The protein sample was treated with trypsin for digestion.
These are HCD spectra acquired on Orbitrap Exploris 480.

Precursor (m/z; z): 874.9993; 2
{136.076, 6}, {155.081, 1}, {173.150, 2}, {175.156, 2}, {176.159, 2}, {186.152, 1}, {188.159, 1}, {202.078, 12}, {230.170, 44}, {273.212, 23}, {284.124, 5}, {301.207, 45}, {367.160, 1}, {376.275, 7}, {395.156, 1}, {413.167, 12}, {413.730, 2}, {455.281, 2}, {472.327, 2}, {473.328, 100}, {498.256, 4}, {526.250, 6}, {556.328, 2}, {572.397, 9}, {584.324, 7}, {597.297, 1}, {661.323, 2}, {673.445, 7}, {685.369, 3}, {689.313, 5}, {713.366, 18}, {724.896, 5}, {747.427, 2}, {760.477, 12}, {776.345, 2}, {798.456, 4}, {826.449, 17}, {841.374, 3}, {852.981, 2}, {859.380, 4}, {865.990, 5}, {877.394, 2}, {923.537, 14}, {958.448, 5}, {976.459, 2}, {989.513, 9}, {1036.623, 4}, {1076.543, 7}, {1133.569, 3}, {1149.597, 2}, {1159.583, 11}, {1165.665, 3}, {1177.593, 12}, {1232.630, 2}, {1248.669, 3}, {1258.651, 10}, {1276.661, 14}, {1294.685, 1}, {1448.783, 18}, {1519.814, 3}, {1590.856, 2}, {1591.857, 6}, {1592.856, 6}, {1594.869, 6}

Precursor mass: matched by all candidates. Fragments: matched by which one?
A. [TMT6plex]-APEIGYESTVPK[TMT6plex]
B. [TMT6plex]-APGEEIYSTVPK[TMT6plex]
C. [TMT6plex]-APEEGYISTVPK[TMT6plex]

B
Matches among the b and y ions: 12 for A, 19 for B and 14 for C.

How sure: confident, 99%
Peak assignments: {"imm Y": 136.08, "int PG": 155.08, "tag ion": 230.17, "a1": 273.21, "int PGE": 284.12, "b1": 301.21, "y1": 376.28, "int PGEE": 413.17, "b3": 455.28, "y2": 473.33, "int PGEEI": 526.25, "a4": 556.33, "y3": 572.40, "b4": 584.32, "y4": 673.45, "a5": 685.37, "int PGEEIY": 689.31, "b5": 713.37, "y11^2": 724.90, "y5": 760.48, "a6": 798.46, "b6": 826.45, "prec-H2O^2": 865.99, "y6": 923.54, "b7": 989.51, "y7": 1036.62, "b8": 1076.54, "a9": 1149.60, "b9-H2O": 1159.58, "y8": 1165.67, "b9": 1177.59, "a10": 1248.67, "b10-H2O": 1258.65, "b10": 1276.66, "y11": 1448.78}